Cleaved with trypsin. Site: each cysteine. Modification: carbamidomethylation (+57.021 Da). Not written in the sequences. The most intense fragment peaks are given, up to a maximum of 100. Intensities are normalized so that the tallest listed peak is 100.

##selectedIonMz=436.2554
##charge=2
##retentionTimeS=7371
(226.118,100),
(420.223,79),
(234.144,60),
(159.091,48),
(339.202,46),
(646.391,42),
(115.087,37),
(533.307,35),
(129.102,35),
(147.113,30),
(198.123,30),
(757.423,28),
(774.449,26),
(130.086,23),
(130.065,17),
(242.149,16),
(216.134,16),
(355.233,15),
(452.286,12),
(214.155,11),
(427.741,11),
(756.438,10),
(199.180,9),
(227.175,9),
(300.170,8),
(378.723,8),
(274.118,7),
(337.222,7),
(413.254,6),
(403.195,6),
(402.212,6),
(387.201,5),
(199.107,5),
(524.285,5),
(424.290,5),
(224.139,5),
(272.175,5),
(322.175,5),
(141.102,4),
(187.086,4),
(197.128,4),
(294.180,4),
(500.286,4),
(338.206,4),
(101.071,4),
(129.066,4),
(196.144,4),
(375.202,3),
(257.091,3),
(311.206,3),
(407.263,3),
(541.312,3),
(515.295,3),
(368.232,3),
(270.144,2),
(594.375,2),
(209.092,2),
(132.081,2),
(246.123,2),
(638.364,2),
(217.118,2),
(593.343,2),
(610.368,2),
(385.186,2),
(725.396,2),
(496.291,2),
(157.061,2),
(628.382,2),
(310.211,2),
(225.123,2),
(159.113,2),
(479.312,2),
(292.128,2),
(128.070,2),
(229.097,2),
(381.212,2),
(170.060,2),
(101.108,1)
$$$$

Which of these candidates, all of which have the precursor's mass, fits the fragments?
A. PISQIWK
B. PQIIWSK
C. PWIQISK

B - PQIIWSK.

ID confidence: high, 99%
Identified fragments:
m/z 147.113: y1
m/z 234.144: y2
m/z 420.223: y3
m/z 533.307: y4
m/z 646.391: y5
m/z 774.449: y6
m/z 226.118: b2
m/z 339.202: b3
m/z 452.286: b4
m/z 638.364: b5
m/z 725.396: b6
m/z 129.102: y1-H2O
m/z 130.086: y1-NH3
m/z 216.134: y2-H2O
m/z 217.118: y2-NH3
m/z 402.212: y3-H2O
m/z 403.195: y3-NH3
m/z 515.295: y4-H2O
m/z 628.382: y5-H2O
m/z 756.438: y6-H2O
m/z 757.423: y6-NH3
m/z 378.723: y6-H2O²⁺
m/z 209.092: b2-NH3
m/z 322.175: b3-NH3
m/z 198.123: a2
m/z 311.206: a3
m/z 424.290: a4
m/z 610.368: a5
m/z 427.741: prec-NH3²⁺
m/z 199.180: internal-II-CO
m/z 214.155: internal-QI-CO
m/z 227.175: internal-II
m/z 242.149: internal-QI
m/z 246.123: internal-WS-CO
m/z 272.175: internal-IW-CO
m/z 274.118: internal-WS
m/z 300.170: internal-IW
m/z 355.233: internal-QII
m/z 387.201: internal-IWS
m/z 413.254: internal-IIW
m/z 500.286: internal-IIWS
m/z 541.312: internal-QIIW
m/z 101.071: Imm-Q
m/z 101.108: Imm-K
m/z 159.091: Imm-W